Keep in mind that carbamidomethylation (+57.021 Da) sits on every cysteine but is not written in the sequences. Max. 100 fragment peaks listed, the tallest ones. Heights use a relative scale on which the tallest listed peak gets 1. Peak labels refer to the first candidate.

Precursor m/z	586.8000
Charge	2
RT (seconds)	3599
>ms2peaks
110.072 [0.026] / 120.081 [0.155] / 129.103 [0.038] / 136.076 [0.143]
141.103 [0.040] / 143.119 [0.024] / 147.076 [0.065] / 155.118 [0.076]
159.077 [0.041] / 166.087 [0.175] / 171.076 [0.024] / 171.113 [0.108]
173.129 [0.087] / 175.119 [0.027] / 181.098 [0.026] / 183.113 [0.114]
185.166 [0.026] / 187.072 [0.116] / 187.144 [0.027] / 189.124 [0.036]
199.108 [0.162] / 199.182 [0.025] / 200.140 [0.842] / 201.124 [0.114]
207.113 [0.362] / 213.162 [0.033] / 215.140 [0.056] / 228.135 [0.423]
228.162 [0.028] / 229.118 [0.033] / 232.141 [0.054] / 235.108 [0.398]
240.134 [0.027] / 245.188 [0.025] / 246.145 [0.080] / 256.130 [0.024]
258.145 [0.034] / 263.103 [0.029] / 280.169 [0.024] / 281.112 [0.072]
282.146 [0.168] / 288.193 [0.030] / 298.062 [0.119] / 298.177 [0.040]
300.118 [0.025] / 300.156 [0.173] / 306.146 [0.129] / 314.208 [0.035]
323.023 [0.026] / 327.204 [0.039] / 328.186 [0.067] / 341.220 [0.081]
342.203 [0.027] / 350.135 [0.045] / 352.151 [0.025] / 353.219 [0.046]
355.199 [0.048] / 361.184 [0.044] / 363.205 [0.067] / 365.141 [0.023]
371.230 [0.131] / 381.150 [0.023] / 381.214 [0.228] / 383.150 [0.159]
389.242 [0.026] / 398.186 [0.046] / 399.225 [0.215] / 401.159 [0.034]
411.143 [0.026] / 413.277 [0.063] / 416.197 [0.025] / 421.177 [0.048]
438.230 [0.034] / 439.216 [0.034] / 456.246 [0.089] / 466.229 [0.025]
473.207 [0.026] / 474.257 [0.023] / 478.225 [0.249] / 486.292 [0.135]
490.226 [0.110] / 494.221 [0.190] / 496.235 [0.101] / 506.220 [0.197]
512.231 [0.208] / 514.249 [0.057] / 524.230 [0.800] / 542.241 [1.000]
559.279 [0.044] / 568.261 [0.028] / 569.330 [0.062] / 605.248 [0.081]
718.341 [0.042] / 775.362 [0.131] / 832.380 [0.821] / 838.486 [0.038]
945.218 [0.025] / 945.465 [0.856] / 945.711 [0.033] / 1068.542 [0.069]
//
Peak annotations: 175.119 (y1 +R); 232.141 (y2 +G); 361.184 (y3 +E); 490.226 (y4 +E); 605.248 (y5 +D); 718.341 (y6 +L); 775.362 (y7 +G); 832.380 (y8 +G); 945.465 (y9 +I); 228.135 (b2 +NI); 341.220 (b3 +I); 381.214 (b4-17); 438.230 (b5-17); 200.140 (a2)
Sequence: NIIGGLDEEGR, 99%
Modified residues: none | Chemical formula: C48H81N15O19 | Calculated mass: 1171.5833 Da | Mass error: +1.8 ppm | Share of listed intensity explained: 31% | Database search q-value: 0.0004 | Protein match: Proteasome subunit beta type-1 (psmb1, Q6DRF3) | Taxon: Danio rerio | Precursor neutral mass: 1171.585 Da

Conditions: The sample analysed here came from Danio rerio. Zebrafish carrying CRISPR knockout alleles of naa80, the actin N-terminal acetyltransferase, were used to test whether Naa80 acetylates actins in vivo. Skeletal muscle, heart and gut from wild-type, heterozygous and homozygous (two allele) adult fish were analysed by shotgun proteomics to read actin N-terminal acetylation status. The proteins had been digested by trypsin. Recorded with HCD fragmentation (instrument: Orbitrap Exploris 480).